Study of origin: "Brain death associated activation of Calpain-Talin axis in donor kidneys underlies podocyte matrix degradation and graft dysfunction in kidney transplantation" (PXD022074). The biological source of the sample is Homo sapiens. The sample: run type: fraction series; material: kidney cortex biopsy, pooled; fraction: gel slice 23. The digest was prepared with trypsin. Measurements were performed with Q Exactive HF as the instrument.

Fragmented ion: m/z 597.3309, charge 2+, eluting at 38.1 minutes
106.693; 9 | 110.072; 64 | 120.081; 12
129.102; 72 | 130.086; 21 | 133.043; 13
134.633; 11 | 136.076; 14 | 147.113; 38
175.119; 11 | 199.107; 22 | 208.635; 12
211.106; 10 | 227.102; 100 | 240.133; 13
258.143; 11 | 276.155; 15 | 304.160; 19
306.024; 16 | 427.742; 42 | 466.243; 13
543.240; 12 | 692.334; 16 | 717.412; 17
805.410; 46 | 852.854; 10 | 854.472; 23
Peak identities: 147.113 is y1 +K; 276.155 is y2 +E; 717.412 is y6; 854.472 is y7 +H; 427.742 is y7++; 227.102 is b2 +(+26)-EA; 692.334 is b6; 805.410 is b7 +L; 129.102 is y1-H2O; 130.086 is y1-NH3; 258.143 is y2-H2O; 199.107 is a2; 466.243 is IHSQ internal; 110.072 is immonium H
Top candidate: (+26)-EAIHSQLLEK [highly likely, 90%]
Modified residues: an acetaldehyde adduct on the N-terminus
Theoretical neutral mass: 1192.6452 Da
Backbone bonds with an ion: 7 of 9
Organism: Homo sapiens
Observed mass: 1192.647 Da